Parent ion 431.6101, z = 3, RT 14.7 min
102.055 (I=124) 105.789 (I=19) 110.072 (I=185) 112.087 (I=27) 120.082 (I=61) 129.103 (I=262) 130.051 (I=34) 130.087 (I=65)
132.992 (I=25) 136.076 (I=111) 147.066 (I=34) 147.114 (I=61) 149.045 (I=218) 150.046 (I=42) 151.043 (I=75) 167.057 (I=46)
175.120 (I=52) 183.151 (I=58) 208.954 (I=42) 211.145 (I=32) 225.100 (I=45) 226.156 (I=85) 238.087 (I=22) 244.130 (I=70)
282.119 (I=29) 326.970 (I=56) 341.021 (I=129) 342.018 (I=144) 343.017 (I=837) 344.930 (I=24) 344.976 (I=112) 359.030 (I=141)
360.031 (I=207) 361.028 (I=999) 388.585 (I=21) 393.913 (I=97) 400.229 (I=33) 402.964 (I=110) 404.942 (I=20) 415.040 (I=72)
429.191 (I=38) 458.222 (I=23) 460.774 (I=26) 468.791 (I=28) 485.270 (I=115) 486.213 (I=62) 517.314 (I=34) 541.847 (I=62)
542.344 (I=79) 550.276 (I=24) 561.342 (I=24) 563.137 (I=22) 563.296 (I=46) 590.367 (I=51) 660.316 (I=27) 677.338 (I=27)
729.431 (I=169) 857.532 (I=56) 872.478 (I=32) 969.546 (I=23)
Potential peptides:
#1 LPPKKPAGPFIK [high]
PTMs: none
Calculated mass: 1291.8016 Da
Intensity explained: 19%
From protein: ARS-binding factor 2, mitochondrial (ABF2, Q02486)
Protein positions: 114-125
Species: Saccharomyces cerevisiae
Observed mass: 1291.808 Da
Residues whose order the peaks leave open: P3-K4, P6-A7, G8-F10
Fragment assignments:
m/z 120.082: immonium F
m/z 129.103: y1-H2O
m/z 130.087: y1-NH3
m/z 147.114: y1
m/z 183.151: a2
m/z 211.145: b2
m/z 393.913: y11^3
m/z 517.314: b10^2
m/z 541.847: y10^2
m/z 542.344: y10^2 iso1
m/z 561.342: y5
m/z 590.367: y11^2
m/z 729.431: y7
m/z 857.532: y8

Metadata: Sample source (organism): Saccharomyces cerevisiae. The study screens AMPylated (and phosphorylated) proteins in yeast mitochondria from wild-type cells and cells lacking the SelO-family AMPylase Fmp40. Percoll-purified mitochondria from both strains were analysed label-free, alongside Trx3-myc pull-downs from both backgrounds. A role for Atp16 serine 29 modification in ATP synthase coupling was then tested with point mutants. Recorded for this sample: material: mitochondria; genotype: fmp40 deletion; method: Orbitrap Exploris 480, DDA positive mode. Digest: trypsin. Spectra were acquired by HCD fragmentation.